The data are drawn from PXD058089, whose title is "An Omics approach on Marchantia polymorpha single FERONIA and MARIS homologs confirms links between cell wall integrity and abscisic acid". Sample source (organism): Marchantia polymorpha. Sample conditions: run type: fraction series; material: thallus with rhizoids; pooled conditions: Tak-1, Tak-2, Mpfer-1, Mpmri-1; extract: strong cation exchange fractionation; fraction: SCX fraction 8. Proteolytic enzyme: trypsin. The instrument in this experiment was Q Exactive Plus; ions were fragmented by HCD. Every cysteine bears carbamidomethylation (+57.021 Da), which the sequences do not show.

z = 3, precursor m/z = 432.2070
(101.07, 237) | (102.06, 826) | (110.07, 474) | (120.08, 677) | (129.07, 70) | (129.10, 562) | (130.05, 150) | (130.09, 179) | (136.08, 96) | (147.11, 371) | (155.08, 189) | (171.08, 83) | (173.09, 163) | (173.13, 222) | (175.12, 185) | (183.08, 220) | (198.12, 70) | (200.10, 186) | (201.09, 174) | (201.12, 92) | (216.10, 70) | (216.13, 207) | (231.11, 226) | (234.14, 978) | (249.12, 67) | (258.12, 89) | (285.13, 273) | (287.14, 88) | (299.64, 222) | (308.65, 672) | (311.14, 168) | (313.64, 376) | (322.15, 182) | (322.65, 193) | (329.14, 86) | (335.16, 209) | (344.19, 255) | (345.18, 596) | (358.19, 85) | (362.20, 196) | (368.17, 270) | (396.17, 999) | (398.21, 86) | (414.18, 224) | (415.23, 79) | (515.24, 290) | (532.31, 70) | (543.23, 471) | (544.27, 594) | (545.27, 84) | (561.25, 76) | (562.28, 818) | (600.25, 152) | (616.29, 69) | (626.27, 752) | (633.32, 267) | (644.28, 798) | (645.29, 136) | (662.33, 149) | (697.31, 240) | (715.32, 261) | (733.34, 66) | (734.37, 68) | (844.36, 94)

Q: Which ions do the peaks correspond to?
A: immonium Q at 101.07; a1 at 102.06; immonium H at 110.07; immonium F at 120.08; y1-H2O at 129.10; y1-NH3 at 130.09; y1 at 147.11; y3-NH3^2+ at 173.09; internal AE-H2O at 183.08; internal AQ at 200.10; internal AE at 201.09; internal QS at 216.10; y2-H2O at 216.13; y2 at 234.14; a2 at 249.12; internal FH at 285.13; internal AQS at 287.14; y6-NH3^2+ at 308.65; internal EAQ-H2O at 311.14; b5-H2O^2+ at 322.65; internal EAQ at 329.14; y3-H2O at 344.19; y3-NH3 at 345.18; y3 at 362.20; b3-H2O at 396.17; b3 at 414.18; y4-H2O at 415.23; b4-H2O at 543.23; y5-H2O at 544.27; b4 at 561.25; y5 at 562.28; y6-NH3 at 616.29; y6 at 633.32; b5-H2O at 644.28; b6-H2O at 715.32; b6 at 733.34; y7 at 734.37; b7-H2O at 844.36

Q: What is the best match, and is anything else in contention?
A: EFHFTAEAQSK
Certainty: almost certain, 99%